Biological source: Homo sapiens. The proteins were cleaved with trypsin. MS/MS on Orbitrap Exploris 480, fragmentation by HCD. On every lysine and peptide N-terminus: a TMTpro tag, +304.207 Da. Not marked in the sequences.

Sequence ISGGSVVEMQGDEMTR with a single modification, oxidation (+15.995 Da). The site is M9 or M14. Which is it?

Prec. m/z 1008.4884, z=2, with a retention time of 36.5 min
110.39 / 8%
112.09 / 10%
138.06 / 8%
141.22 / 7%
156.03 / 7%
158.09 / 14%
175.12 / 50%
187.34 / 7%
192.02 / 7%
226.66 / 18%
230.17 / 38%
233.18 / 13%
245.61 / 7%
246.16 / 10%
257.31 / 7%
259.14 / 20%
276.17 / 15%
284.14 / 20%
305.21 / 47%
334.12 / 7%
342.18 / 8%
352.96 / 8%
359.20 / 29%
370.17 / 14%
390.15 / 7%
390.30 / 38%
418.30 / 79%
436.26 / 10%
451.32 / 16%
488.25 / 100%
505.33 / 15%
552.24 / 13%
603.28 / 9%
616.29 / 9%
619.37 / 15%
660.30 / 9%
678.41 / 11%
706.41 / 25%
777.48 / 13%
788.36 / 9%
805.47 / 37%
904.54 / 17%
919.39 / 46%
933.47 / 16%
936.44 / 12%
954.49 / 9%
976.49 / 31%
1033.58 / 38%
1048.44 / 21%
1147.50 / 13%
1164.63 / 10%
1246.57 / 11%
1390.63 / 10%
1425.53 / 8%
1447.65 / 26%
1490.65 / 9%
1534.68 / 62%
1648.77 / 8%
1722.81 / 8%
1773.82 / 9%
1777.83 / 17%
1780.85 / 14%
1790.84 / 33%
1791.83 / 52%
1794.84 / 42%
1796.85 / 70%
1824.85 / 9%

There is a fit between y4 at 552.24 and b9 at 1164.63 and M14, and none between y4 at 552.24 and b9 at 1164.63 and M9. site: M14 | peptide: ISGGSVVEMQGDEM[Oxidation]TR.

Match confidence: confident, 99%
Peak annotations:
y1	175.12
y2	276.17
y4	552.24
b1	418.30
b2	505.33
b4	619.37
b5	706.41
b6	805.47
b7	904.54
b8	1033.58
b9	1164.63
y1-NH3	158.09
y2-NH3	259.14
y3-CH4SO	359.20
y4-CH4SO	488.25
y5-CH4SO	603.28
y6-CH4SO	660.30
y7-CH4SO	788.36
y8-CH4SO	919.39
y9-CH4SO	1048.44
y10-CH4SO	1147.50
y11-CH4SO	1246.57
y13-CH4SO	1390.63
y14-CH4SO	1447.65
y15-CH4SO	1534.68
b14-H2O	1722.81
b15-NH3	1824.85
a1	390.30
a5	678.41
a6	777.48
prec-CH4SO²⁺	976.49
immonium R-NH3	112.09
whole tag	305.21